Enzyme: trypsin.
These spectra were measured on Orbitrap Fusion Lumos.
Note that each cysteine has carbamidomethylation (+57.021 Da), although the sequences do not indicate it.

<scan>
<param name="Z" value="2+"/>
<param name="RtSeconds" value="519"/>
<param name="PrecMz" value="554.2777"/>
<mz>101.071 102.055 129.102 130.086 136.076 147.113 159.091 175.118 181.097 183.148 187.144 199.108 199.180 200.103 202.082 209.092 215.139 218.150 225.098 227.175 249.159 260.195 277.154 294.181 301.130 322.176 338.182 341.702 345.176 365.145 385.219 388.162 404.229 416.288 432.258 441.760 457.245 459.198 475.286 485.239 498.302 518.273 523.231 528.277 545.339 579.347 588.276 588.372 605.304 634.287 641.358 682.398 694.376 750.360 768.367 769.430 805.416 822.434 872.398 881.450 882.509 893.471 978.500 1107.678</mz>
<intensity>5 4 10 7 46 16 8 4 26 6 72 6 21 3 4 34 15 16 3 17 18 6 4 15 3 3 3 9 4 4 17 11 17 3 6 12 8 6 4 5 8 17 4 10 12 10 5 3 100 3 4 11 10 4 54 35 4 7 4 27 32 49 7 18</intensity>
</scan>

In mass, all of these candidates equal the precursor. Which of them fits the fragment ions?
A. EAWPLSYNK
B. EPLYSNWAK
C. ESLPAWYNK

B

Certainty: almost certain
Peak labels: {"y1": 147.113, "y2": 218.150, "y3": 404.229, "y4": 518.273, "y5": 605.304, "y6": 768.367, "y7": 881.450, "y8": 978.500, "y1-H2O": 129.102, "y1-NH3": 130.086, "y5-NH3": 588.276, "y6-H2O": 750.360, "b2-H2O": 209.092, "b3-H2O": 322.176, "b4-H2O": 485.239, "b7-H2O": 872.398, "a1": 102.055, "a2": 199.108, "internal-SN": 202.082, "internal-LY-CO": 249.159, "internal-LY": 277.154, "internal-NW": 301.130, "internal-YSN": 365.145, "internal-SNW": 388.162, "internal-SNWA": 459.198, "Imm-Y": 136.076, "Imm-W": 159.091}